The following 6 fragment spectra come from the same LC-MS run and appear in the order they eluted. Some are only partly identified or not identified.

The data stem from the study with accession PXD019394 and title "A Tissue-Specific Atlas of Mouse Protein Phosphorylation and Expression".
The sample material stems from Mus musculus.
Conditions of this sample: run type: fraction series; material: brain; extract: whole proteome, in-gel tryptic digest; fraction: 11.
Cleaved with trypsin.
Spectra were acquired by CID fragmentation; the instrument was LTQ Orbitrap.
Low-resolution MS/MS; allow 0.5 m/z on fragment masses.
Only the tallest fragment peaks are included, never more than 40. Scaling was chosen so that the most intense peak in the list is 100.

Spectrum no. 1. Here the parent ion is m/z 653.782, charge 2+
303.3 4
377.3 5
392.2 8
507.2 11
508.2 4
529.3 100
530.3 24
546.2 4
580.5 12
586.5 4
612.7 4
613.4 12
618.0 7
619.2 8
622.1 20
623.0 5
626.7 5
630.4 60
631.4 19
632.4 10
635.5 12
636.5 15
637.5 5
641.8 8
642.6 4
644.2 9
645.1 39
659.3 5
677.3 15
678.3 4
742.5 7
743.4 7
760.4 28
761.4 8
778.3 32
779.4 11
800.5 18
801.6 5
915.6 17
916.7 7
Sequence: M[Oxidation]N[Deamidated]EDGLTPEQR (very strong)
Modified residues: oxidation on M1 and deamidation on N2 | Elemental formula: C51H83N15O23S | Monoisotopic mass: 1305.5507 Da | Share of listed intensity explained: 77% | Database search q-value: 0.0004 | Residues the ladder does not order: N2-E3, P8-E9, Q10-R11
Fragment assignments: 303.3: y2 | 392.2: b3 | 507.2: b4 | 508.2: b4 M+1 | 529.3: y4 | 530.3: y4 M+1 | 546.2: b5-H2O | 580.5: y10(2+) | 613.4: y5-NH3 | 630.4: y5 | 631.4: y5 M+1 | 645.1: p-H2O(2+) | 659.3: b6-H2O | 677.3: b6 | 678.3: b6 M+1 | 743.4: y6 | 760.4: b7-H2O | 778.3: b7 | 779.4: b7 M+1 | 800.5: y7 | 801.6: y7 M+1 | 915.6: y8 | 916.7: y8 M+1

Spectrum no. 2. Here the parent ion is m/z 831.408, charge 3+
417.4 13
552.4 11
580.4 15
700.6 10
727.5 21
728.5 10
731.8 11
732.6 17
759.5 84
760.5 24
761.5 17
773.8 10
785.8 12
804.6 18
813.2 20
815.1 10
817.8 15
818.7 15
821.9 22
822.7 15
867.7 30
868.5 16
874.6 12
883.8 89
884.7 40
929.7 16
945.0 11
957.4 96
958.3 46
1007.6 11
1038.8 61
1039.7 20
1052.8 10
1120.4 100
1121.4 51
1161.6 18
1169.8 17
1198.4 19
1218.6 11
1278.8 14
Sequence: PGVYYFPWEVSDGHVPEGSTLR (strong)
Modified residues: none | Elemental formula: C116H162N28O34 | Monoisotopic mass: 2491.1808 Da | Share of listed intensity explained: 58% | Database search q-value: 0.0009 | Residues the ladder does not order: P7-H14, P16-R22
Fragment assignments: 417.4: b4 | 580.4: b5 | 727.5: b6 | 728.5: b6 M+1 | 759.5: y7 | 760.5: y7 M+1 | 817.8: b14(2+) | 867.7: b15(2+) | 874.6: y16-H2O(2+) | 883.8: y16(2+) | 957.4: y17(2+) | 1038.8: y18(2+) | 1052.8: b19(2+) or y10 | 1120.4: y19(2+) | 1169.8: y20(2+) | 1198.4: y21(2+)

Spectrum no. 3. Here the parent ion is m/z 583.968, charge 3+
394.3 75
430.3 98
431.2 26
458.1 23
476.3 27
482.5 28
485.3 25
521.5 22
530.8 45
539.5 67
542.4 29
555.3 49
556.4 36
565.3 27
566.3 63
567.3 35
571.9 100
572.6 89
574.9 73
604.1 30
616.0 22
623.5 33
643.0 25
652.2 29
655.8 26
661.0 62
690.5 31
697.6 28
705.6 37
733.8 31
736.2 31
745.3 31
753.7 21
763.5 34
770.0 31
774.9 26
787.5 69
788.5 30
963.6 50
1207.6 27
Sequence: IVQFGSTDDPFLPWK (strong)
Modified residues: none | Elemental formula: C84H120N18O23 | Monoisotopic mass: 1748.8774 Da | Share of listed intensity explained: 37% | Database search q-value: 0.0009 | Residues the ladder does not order: I1-Q3, F4-D9, P13-K15
Fragment assignments: 394.3: y6(2+) | 430.3: y3 | 431.2: y3 M+1 | 482.5: b9(2+) | 530.8: b10(2+) | 652.2: b12-H2O(2+) | 661.0: b12(2+) | 690.5: y5 | 705.6: y12(2+) | 787.5: y6 | 788.5: y6 M+1 | 963.6: b9 | 1207.6: b11

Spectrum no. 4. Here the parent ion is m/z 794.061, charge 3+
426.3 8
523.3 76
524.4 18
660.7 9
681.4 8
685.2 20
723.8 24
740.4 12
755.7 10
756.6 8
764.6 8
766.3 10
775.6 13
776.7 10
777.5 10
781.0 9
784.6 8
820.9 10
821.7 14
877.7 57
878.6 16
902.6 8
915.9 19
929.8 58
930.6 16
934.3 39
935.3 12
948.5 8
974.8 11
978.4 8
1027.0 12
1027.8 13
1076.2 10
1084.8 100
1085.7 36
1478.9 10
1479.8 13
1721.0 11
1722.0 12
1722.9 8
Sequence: LVDWIILQC[Carbamidomethyl]AEDIEHPPPGR and a sodium ion in place of a proton (+21.982 Da), position not fixed by the fragments (strong)
Fragment assignments: 426.3: y4 | 523.3: y5 | 524.4: y5 M+1 | 685.2: y17(3+) | 723.8: y18(3+) | 740.4: b6 | 764.6: y13(2+) | 820.9: y14(2+) | 877.7: y15(2+) | 902.6: y8 | 929.8: b15(2+) | 934.3: y16(2+) | 978.4: b16(2+) | 1084.8: y18(2+) | 1478.9: b12 | 1721.0: b14 | 1722.0: b14 M+1

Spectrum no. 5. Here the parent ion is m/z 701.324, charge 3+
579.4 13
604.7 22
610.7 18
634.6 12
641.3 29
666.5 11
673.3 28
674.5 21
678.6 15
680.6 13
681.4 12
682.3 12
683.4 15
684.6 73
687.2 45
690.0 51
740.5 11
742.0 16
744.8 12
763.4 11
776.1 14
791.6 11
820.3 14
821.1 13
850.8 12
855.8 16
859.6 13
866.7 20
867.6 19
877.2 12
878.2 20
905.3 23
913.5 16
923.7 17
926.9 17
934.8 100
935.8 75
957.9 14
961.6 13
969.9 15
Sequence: not identified

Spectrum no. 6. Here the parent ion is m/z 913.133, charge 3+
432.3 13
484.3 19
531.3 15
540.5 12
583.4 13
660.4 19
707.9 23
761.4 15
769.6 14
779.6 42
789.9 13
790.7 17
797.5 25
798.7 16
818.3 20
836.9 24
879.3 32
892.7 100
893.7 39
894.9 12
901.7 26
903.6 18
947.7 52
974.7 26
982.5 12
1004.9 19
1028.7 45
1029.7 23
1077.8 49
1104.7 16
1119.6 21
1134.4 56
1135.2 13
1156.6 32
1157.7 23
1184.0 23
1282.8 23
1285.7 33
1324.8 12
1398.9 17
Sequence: unidentified